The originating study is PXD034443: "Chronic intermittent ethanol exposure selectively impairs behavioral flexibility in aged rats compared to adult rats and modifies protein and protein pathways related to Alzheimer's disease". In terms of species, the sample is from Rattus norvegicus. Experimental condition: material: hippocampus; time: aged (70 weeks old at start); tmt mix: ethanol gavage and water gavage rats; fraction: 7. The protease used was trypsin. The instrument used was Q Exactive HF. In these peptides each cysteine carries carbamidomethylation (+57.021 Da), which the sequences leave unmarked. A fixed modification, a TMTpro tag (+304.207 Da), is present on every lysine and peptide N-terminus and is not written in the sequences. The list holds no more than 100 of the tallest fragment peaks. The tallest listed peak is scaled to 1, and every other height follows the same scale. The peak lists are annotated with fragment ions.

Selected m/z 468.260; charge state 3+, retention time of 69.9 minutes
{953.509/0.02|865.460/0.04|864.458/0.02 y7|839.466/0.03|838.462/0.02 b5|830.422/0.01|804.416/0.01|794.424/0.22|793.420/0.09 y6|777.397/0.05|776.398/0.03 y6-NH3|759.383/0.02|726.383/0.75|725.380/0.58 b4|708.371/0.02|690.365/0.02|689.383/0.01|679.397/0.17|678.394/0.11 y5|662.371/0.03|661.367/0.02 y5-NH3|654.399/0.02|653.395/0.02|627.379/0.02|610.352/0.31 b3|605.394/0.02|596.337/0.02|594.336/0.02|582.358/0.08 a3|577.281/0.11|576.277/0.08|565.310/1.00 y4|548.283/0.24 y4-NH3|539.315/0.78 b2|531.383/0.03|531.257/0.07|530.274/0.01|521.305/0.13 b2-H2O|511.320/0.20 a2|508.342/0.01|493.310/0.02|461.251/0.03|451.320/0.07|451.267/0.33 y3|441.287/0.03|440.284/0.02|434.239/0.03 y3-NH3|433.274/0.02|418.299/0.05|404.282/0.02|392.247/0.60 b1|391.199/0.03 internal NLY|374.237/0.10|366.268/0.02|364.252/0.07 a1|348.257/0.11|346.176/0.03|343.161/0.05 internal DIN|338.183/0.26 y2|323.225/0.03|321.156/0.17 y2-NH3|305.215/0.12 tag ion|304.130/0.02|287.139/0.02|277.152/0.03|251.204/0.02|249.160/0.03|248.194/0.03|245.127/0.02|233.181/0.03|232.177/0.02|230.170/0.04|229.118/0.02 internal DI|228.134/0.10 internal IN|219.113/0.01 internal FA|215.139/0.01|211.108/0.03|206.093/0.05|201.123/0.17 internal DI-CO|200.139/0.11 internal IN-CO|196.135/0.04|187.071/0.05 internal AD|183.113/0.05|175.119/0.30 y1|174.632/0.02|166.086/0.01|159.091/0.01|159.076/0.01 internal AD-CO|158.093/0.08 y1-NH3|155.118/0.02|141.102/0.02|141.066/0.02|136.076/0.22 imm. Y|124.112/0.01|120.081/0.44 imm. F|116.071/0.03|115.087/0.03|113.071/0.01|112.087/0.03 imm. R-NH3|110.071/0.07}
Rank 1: SFADINLYR
Confidence in the match: near certain
Theoretical neutral mass: 1401.7577 Da
Matched intensity: 69%
Bond coverage: 8 of 8
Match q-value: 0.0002
Protein match: GTPase NRas (Nras, Q04970)
Residues: 89-97
Taxon: Rattus norvegicus
Order not fixed by the main ion series: none